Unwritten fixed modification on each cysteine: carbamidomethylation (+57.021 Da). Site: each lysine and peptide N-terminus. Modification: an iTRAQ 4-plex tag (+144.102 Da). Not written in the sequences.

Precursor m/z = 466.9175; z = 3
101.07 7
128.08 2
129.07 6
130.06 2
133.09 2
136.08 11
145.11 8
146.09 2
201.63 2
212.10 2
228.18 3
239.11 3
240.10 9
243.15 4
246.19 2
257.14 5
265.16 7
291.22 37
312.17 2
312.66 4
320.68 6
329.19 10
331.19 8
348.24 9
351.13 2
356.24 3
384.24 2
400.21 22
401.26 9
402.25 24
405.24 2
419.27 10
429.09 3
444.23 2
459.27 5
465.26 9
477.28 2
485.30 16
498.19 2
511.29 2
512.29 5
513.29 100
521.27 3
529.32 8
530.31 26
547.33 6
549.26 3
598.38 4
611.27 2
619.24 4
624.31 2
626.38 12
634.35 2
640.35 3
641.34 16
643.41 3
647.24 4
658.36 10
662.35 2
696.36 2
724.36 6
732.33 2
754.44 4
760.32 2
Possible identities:
- WS(+79.97)LLQQQK | 99%
PTMs: phosphorylation on S2 | Chemical formula: C55[13C]6H100N15[15N]2O18P | Monoisotopic mass: 1397.7312 Da | Mass error: -0.4 ppm | Matched intensity: 61% | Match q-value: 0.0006 | Species: Homo sapiens | Precursor neutral mass: 1397.731 Da
Fragment ions:
immonium Q	101.07
tag ion	145.11
y2-NH3++	201.63
y1	291.22
b1	331.19
b2-H3PO4	400.21
y2-H2O	401.26
y2-NH3	402.25
y2	419.27
b2	498.19
b3-H3PO4	513.29
y3-H2O	529.32
y3-NH3	530.31
y3	547.33
b3	611.27
b4-H3PO4	626.38
y4-NH3	658.36
a4	696.36
b4	724.36
b5-H3PO4	754.44

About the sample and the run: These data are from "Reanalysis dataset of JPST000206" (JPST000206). Species: Homo sapiens. Conditions of this sample: strain: HCT116; material: cells; extract: IMAC phosphopeptide enrichment; itraq mix: metastatic clone (116, 117) and non-metastatic parent clone (114, 115). The protease used was trypsin. Measured on LTQ Orbitrap Velos.